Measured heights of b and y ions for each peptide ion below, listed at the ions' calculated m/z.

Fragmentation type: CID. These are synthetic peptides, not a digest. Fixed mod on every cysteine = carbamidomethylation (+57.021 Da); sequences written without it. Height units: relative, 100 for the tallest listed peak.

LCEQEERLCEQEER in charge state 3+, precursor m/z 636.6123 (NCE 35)
217.106 1 y_3++
274.122 8 b_2+
281.135 1 y_4++
304.162 3 y_2+
345.656 1 y_5++
403.165 2 b_3+
433.204 1 y_3+
473.208 2 b_7++
482.214 1 y_7++
529.750 1 b_8++
531.223 1 b_4+
560.264 5 y_8++
561.263 3 y_4+
609.766 3 b_9++
624.786 14 y_9++
660.266 2 b_5+
674.287 1 b_10++
689.307 10 y_10++
690.305 7 y_5+
738.316 1 b_11++
753.336 21 y_11++
789.308 1 b_6+
802.838 1 b_12++
817.857 100 y_12++
850.336 3 y_6+
867.359 1 b_13++
897.873 21 y_13++
945.409 1 b_7+
963.420 2 y_7+
1058.494 1 b_8+
1218.524 1 b_9+
1248.564 1 y_9+
1347.567 1 b_10+

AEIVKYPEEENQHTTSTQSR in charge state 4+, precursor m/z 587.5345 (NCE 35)
175.119 1 y_1+
195.608 1 y_3++
201.087 17 b_2+
246.132 1 y_4++
262.151 1 y_2+
271.171 1 b_5++
289.648 1 y_5++
314.171 7 b_3+
340.172 1 y_6++
387.187 1 y_10+++
390.210 1 y_3+
401.229 1 b_7++
413.239 2 b_4+
430.201 1 y_11+++
459.225 1 y_8++
465.750 2 b_8++
473.215 1 y_12+++
491.257 1 y_4+
523.251 1 b_13+++
523.255 1 y_9++
530.271 1 b_9++
541.334 1 b_5+
548.580 5 y_14+++
556.934 1 b_14+++
580.276 2 y_10++
644.797 4 y_11++
645.633 17 y_16+++
651.814 1 b_11++
653.309 1 b_17+++
679.337 100 y_6+
695.996 1 b_18+++
704.398 2 b_6+
709.319 7 y_12++
715.844 1 b_12++
716.350 1 y_18+++
773.840 2 y_13++
780.385 1 y_7+
784.373 1 b_13++
801.451 1 b_7+
822.366 5 y_14++
885.421 1 b_15++
917.444 1 y_8+
928.937 1 b_16++
930.493 1 b_8+
967.946 1 y_16++
1059.536 1 b_9+

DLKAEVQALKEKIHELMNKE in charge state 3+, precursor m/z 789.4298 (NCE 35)
229.118 1 b_2+
261.123 1 y_4++
276.155 4 y_2+
279.150 1 b_5++
357.213 3 b_3+
382.186 1 y_6++
390.198 4 y_3+
428.232 8 b_8++
428.250 8 b_4+
450.716 1 y_7++
507.258 1 y_8++
521.239 4 y_4+
557.293 6 b_5+
571.305 3 y_9++
613.343 3 b_11++
634.323 10 y_5+
635.827 5 y_10++
656.361 5 b_6+
677.390 11 b_12++
699.874 11 y_11++
733.932 7 b_13++
756.416 4 y_12++
763.365 12 y_6+
802.462 7 b_14++
855.457 7 b_8+
855.964 7 y_14++
866.983 12 b_15++
900.424 14 y_7+
905.498 20 y_15++
923.525 18 b_16++
968.541 6 b_9+
970.019 39 y_16++
989.046 17 b_17++
1005.538 100 y_17++
1013.508 11 y_8+
1046.067 28 b_18++
1069.586 28 y_18++
1096.636 2 b_10+
1110.115 8 b_19++
1141.603 4 y_9+
1225.679 1 b_11+
1270.646 3 y_10+
1353.774 1 b_12+
1398.741 2 y_11+
1466.858 1 b_13+
1511.825 1 y_12+
1582.862 1 y_13+
1603.917 1 b_14+
1732.959 1 b_15+

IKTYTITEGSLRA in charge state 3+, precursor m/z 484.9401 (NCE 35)
172.121 1 b_3++
180.124 1 y_3++
223.640 1 y_4++
242.186 8 b_2+
246.156 10 y_2+
252.150 3 y_5++
304.176 1 b_5++
316.672 9 y_6++
343.234 2 b_3+
359.240 16 y_3+
360.718 13 b_6++
367.196 73 y_7++
411.242 30 b_7++
423.738 4 y_8++
446.272 22 y_4+
474.261 5 y_9++
475.763 45 b_8++
503.294 100 y_5+
504.274 39 b_9++
506.297 5 b_4+
547.790 5 b_10++
555.793 2 y_10++
604.332 3 b_11++
606.317 7 y_11++
607.345 13 b_5+
632.336 34 y_6+
670.364 5 y_12++
682.383 19 b_12++
720.429 46 b_6+
733.384 20 y_7+
821.477 14 b_7+
846.468 1 y_8+
947.516 1 y_9+
950.519 2 b_8+
1007.541 1 b_9+
1094.573 1 b_10+

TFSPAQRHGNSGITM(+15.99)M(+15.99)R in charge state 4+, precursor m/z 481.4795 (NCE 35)
175.119 1 y_1+
235.099 2 y_3++
249.123 13 b_2+
285.622 29 y_4++
309.159 1 b_8+++
322.154 6 y_2+
328.167 1 b_9+++
336.155 2 b_3+
342.164 3 y_5++
366.181 1 b_10+++
370.675 1 y_6++
379.171 1 y_10+++
414.191 16 y_7++
414.199 16 b_12+++
433.208 2 b_4+
451.893 13 b_13+++
463.236 9 b_8++
469.190 27 y_3+
471.213 8 y_8++
473.891 2 y_12+++
485.576 1 b_14+++
497.570 2 y_13+++
499.723 2 y_9++
504.245 1 b_5+
529.921 6 y_14+++
534.588 2 b_15+++
548.768 3 b_10++
558.931 100 y_15+++
568.253 4 y_10++
570.237 56 y_4+
583.600 3 b_16+++
592.284 6 b_11++
607.954 7 y_16+++
620.794 78 b_12++
632.304 1 b_6+
646.303 1 y_11++
677.337 65 b_13++
683.321 3 y_5+
710.333 1 y_12++
740.343 1 y_6+
745.851 1 y_13++
788.405 1 b_7+
794.378 1 y_14++
827.375 1 y_7+
874.896 1 b_16++
911.428 1 y_16++
925.464 1 b_8+
941.418 1 y_8+
998.439 1 y_9+

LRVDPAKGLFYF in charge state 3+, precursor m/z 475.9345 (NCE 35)
166.086 24 y_1+
185.134 1 b_3++
242.648 1 b_4++
270.192 2 b_2+
291.174 1 b_5++
326.692 2 b_6++
329.150 11 y_2+
369.261 1 b_3+
387.713 1 y_6++
390.740 1 b_7++
419.251 1 b_8++
423.231 1 y_7++
476.218 1 y_3+
484.288 9 b_4+
529.271 1 y_9++
581.341 2 b_5+
589.302 1 y_4+
630.859 100 b_11++
646.324 1 y_5+
652.378 5 b_6+
656.856 1 y_11++
774.419 2 y_6+
780.473 1 b_7+
837.494 1 b_8+
845.456 1 y_7+
942.508 1 y_8+
950.578 1 b_9+
1097.647 1 b_10+

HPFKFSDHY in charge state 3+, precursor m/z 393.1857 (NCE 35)
118.063 1 b_2++
182.081 13 y_1+
235.119 17 b_2+
255.645 1 b_4++
261.103 1 y_4++
319.140 4 y_2+
329.179 9 b_5++
334.637 20 y_5++
382.187 10 b_3+
398.685 1 y_6++
430.208 19 b_7++
434.167 3 y_3+
472.219 5 y_7++
498.738 29 b_8++
510.282 2 b_4+
520.745 100 y_8++
521.199 61 y_4+
657.351 1 b_5+
668.267 10 y_5+
744.383 1 b_6+
796.362 4 y_6+
859.410 4 b_7+
943.431 1 y_7+

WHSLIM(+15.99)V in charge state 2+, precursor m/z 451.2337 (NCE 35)
265.122 23 y_2+
319.176 1 b_5++
324.146 2 b_2+
358.194 1 y_6++
392.694 100 b_6++
411.178 1 b_3+
491.290 1 y_4+
524.262 3 b_4+
578.322 1 y_5+
637.346 33 b_5+
715.381 1 y_6+
784.381 32 b_6+